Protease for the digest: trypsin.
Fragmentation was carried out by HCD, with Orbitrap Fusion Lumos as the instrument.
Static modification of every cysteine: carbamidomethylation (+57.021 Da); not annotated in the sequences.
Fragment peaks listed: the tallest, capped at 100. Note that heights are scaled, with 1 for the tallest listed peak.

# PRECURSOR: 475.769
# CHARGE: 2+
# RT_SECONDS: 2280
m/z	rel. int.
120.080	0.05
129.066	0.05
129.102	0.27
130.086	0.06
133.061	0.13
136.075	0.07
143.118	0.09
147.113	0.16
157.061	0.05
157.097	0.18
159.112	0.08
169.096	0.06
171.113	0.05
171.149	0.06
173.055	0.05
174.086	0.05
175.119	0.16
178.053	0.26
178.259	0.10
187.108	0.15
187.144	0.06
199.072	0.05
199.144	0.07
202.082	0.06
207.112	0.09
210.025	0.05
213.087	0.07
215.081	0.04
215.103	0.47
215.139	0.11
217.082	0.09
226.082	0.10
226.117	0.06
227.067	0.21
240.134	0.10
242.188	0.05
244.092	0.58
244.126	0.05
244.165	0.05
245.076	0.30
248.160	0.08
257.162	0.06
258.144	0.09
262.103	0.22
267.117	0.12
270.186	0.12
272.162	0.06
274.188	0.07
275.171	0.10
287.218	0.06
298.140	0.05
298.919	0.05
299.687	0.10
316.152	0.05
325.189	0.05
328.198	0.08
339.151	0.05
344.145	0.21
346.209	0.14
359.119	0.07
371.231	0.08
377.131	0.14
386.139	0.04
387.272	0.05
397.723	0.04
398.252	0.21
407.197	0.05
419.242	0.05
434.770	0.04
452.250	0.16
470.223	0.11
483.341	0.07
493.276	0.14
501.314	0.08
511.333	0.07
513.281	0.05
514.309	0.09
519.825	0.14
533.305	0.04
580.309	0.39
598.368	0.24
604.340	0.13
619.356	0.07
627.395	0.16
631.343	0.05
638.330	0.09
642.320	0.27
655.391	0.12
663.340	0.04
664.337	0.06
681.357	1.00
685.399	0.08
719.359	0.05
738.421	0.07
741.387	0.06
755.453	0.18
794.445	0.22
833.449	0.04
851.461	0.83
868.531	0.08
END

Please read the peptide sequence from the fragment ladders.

The 2+ precursor ion, m/z 475.769, has neutral mass 949.523 Da.

Reading from the C-terminal end, the y series starts at water plus a proton (19.018):
y1 147.113: +128.095 = K
y2 275.171: +128.058 = Q
y3 346.209: +71.038 = A
y4 493.276: +147.067 = F
y5 580.309: +87.033 = S
y6 681.357: +101.048 = T
y7 794.445: +113.088 = L/I
y8 851.461: +57.016 = G
Last y ion to whole peptide (MH+): 99.07 = V

b ladder as read from the N-terminus, with a proton (1.007) as the base:
b? 157.097: +156.090 = a gap that could be R, or G + V
b? 270.186: +113.089 = L/I
b? 371.231: +101.045 = T

VGITSFAQK is the matched peptide, and its calculated mass is 949.523 Da. Telling L from I takes more than these masses.

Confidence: near certain, 99%
Assignments: y1 at 147.11 | y2 at 275.17 | y3 at 346.21 | y4 at 493.28 | y5 at 580.31 | y6 at 681.36 | y7 at 794.45 | y7++ at 397.72 | y8 at 851.46 | b2 at 157.10 | b3 at 270.19 | b4 at 371.23 | y1-NH3 at 130.09 | y2-H2O at 257.16 | y2-NH3 at 258.14 | y3-H2O at 328.20 | y6-H2O at 663.34 | y6-NH3 at 664.34 | y8-H2O at 833.45 | a2 at 129.10 | a3 at 242.19 | int(GIT) at 272.16 | Imm-F at 120.08